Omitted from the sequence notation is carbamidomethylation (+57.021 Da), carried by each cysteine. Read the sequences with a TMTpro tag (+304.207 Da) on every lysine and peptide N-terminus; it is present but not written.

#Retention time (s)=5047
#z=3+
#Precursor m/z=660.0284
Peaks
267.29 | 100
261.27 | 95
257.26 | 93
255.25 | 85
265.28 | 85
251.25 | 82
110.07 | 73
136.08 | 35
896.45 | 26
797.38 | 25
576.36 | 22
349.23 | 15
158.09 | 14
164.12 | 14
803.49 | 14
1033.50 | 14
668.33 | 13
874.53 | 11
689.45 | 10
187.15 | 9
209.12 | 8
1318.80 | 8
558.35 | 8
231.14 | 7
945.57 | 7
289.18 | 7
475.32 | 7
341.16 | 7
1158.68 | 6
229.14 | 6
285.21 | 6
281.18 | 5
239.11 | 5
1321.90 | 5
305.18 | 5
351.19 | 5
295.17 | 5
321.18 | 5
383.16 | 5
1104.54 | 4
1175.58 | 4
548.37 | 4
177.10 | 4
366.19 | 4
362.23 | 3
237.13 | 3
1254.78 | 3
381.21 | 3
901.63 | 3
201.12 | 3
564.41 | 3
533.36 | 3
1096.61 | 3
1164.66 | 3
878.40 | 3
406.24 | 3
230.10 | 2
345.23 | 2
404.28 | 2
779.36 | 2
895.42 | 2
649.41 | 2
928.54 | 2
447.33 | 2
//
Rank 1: GITINAAHVEYSTAAR
Match confidence: confident, 99%
Formula: C80[13C]7H141N23[15N]2O27 | Theoretical neutral mass: 1977.0604 Da | Precursor error: +1.5 ppm | Intensity explained: 30% | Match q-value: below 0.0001
Peak identities:
* 110.07 = immonium H
* 136.08 = immonium Y
* 158.09 = y1-NH3
* 362.23 = b1
* 447.33 = a2
* 475.32 = b2
* 548.37 = a3
* 558.35 = b3-H2O
* 576.36 = b3
* 668.33 = y6
* 689.45 = b4
* 779.36 = y7-H2O
* 797.38 = y7
* 803.49 = b5
* 874.53 = b6
* 896.45 = y8
* 928.54 = b7-NH3
* 945.57 = b7
* 1033.50 = y9
* 1104.54 = y10
* 1164.66 = b9-NH3
* 1175.58 = y11

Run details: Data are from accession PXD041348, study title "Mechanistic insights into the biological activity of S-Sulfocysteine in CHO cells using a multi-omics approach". Material from Cricetulus griseus was analysed. The sample: run type: fraction series; strain: CHO-K1 GS; material: cells; extract: tryptic peptides, high pH reversed-phase fraction; fraction: fraction 4. Proteolysis: trypsin. Instrument used: timsTOF Pro.